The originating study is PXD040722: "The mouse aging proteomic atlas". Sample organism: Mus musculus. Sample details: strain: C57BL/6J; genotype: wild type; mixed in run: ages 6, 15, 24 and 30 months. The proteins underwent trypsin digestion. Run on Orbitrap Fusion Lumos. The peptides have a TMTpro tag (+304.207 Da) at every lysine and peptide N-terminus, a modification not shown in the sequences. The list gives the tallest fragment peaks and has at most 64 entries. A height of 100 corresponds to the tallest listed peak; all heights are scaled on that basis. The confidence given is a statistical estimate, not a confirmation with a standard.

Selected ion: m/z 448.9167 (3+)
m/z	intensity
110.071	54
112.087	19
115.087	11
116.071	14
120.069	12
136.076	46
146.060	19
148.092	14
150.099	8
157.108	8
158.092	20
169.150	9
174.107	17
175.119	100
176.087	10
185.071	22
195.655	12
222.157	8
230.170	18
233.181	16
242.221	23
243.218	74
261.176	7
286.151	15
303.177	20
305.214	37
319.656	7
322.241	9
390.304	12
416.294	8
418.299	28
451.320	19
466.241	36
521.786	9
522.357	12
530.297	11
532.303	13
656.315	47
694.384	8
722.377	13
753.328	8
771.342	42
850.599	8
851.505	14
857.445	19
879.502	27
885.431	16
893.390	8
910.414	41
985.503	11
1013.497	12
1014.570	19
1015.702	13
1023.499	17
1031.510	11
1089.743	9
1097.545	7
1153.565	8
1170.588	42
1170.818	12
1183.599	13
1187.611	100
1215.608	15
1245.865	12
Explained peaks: y1 = 175.12, y2 = 303.18, y3 = 466.24, y4 = 656.32, y5 = 771.34, b1 = 418.30, b4 = 879.50, b5^2 = 521.79, y1-H2O = 157.11, y1-NH3 = 158.09, y2-NH3 = 286.15, y5-H2O = 753.33, y6-NH3 = 910.41, a1 = 390.30, a4 = 851.51, immonium R-NH3 = 112.09, immonium Y = 136.08, whole tag = 305.21
Proposed peptide: IRDW(+3.99)YQR
ID confidence: fairly confident, 90%
Molecular formula: C54[13C]7H94N16[15N]2O16 | Error: +0.9 ppm | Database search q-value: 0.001 | Stretches of unproven order: none